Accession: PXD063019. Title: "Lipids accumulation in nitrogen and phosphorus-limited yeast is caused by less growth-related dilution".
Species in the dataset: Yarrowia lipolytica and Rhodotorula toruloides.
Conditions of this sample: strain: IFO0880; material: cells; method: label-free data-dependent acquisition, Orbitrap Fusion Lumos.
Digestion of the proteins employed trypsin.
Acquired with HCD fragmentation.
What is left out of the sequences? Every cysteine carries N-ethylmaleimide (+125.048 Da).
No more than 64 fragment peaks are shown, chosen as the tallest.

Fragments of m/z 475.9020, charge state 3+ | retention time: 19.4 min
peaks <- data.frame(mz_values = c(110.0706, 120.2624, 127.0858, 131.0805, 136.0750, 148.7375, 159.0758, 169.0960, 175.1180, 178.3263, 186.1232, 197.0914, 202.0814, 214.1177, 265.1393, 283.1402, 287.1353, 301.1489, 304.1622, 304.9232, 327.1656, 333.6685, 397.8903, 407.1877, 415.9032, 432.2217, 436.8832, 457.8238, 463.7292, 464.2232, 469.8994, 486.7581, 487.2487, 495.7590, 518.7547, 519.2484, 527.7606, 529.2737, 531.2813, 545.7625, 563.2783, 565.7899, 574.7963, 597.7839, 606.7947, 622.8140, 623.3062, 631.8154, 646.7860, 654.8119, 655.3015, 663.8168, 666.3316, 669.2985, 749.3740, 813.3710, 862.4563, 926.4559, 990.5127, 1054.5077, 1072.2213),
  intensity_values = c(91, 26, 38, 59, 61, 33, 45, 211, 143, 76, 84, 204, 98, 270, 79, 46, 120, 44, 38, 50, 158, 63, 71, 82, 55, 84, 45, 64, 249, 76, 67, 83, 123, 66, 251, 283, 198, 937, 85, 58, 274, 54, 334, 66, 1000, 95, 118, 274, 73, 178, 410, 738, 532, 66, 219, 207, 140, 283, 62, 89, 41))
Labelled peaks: y1+ = 175.1180; y2+ = 304.1622; y3+ = 432.2217; y4+ = 529.2737; y4++ = 265.1393; y5+ = 666.3316; y5++ = 333.6685; y6+ = 813.3710; y6++ = 407.1877; y7+ = 926.4559; y7++ = 463.7292; y8+ = 1054.5077; y8++ = 527.7606; y9++ = 563.2783; y10++ = 606.7947; y11++ = 663.8168; b2+ = 214.1177; b3+ = 301.1489; y2-NH3+ = 287.1353; y6-CH4SO+ = 749.3740; y7-CH4SO+ = 862.4563; y8-CH4SO+ = 990.5127; y8-CH4SO++ = 495.7590; y8-H2O++ = 518.7547; y8-NH3++ = 519.2484; y9-CH4SO++ = 531.2813; y10-CH4SO++ = 574.7963; y10-H2O++ = 597.7839; y11-CH4SO++ = 631.8154; y11-H2O++ = 654.8119; y11-NH3++ = 655.3015; b2-NH3+ = 197.0914; b3-H2O+ = 283.1402; a2+ = 186.1232; precursor-H2O+++ = 469.8994; int(SA-CO) = 131.0805; int(SA) = 159.0758; int(NS) = 202.0814; immonium H = 110.0706
Peptide: VNSAQLM(+15.99)HPQER (0.99)
PTMs: oxidation on M7
Molecular formula: C58H96N20O20S
Error: +0.8 ppm
Share of listed intensity explained: 84%
Observed mass: 1424.684 Da
Residues whose order the peaks leave open: none